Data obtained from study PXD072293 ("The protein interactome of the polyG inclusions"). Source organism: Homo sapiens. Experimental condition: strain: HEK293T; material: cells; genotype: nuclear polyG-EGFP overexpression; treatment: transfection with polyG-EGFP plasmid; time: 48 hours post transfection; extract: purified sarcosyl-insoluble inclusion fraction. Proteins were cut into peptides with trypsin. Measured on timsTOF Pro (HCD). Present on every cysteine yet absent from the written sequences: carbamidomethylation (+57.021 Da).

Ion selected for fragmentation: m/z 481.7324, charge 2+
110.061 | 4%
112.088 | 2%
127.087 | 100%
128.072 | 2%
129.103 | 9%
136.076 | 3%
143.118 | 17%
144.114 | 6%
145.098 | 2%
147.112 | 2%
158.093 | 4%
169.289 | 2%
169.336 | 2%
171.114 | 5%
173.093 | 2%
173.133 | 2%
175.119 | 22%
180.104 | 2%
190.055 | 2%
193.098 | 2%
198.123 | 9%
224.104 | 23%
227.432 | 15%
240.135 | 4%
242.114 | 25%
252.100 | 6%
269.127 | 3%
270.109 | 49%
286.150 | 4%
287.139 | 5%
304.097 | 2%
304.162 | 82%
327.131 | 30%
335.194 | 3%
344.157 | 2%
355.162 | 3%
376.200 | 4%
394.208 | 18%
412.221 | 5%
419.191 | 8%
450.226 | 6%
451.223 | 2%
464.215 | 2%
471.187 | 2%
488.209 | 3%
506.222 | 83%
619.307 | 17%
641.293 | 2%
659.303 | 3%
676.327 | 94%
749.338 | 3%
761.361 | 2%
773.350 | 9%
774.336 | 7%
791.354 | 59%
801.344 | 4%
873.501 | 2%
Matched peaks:
* 112.088 = R-NH3 immonium
* 143.118 = GL-CO internal
* 144.114 = a1+
* 158.093 = y1-NH3+
* 171.114 = GL internal
* 175.119 = y1+
* 269.127 = b2-H2O+
* 270.109 = b2-NH3+
* 286.150 = y2-H2O+
* 287.139 = b2+
* 304.162 = y2+
* 327.131 = b3-NH3+
* 344.157 = b3+
* 419.191 = y3+
* 488.209 = y4-H2O+
* 506.222 = y4+
* 619.307 = y5+
* 641.293 = b6-H2O+
* 659.303 = b6+
* 676.327 = y6+
* 773.350 = y7-H2O+
* 774.336 = y7-NH3+
* 791.354 = y7+
Peptide matches:
1. K(carb)DGLSDER: 0.65
2. (carb)-KDGLSDER: 0.20
The site of the modification is ambiguous.
Protein: Ribosomal RNA processing protein 1 homolog B (RRP1B, Q14684); Position in protein: 274-281; Precursor neutral mass: 961.450 Da